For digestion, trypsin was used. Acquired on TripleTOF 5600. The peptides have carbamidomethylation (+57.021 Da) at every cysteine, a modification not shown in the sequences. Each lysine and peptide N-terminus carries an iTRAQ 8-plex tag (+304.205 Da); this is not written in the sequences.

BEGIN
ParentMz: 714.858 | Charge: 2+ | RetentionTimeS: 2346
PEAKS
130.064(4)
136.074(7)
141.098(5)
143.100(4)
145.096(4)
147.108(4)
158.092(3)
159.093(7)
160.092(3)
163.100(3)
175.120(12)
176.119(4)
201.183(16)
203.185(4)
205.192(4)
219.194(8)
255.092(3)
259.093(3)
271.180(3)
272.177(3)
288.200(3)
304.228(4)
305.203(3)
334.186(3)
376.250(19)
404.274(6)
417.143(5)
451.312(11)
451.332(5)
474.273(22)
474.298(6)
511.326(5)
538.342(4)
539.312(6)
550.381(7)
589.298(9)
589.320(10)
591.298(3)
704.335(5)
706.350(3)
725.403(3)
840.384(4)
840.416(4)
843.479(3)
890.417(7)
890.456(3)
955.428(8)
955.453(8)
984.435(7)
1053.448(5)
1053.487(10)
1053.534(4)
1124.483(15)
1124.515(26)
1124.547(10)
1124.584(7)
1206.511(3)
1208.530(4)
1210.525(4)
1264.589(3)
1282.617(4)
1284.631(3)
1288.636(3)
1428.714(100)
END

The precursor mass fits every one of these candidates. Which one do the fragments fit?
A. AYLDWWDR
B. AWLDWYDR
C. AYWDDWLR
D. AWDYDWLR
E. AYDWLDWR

Final answer: C, AYWDDWLR. Totals of matched b and y ions: 5 for A, 3 for B, 12 for C, 8 for D and 7 for E.

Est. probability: 99%
What each peak is:
175.120	y1
288.200	y2
474.273	y3
589.320	y4
704.335	y5
890.417	y6
1053.487	y7
376.250	b1
539.312	b2
725.403	b3
840.416	b4
955.453	b5
158.092	y1-NH3
271.180	y2-NH3
511.326	a2
706.350	precursor-NH3^2+
1428.714	precursor
417.143	WDD internal
136.074	imm. Y
159.093	imm. W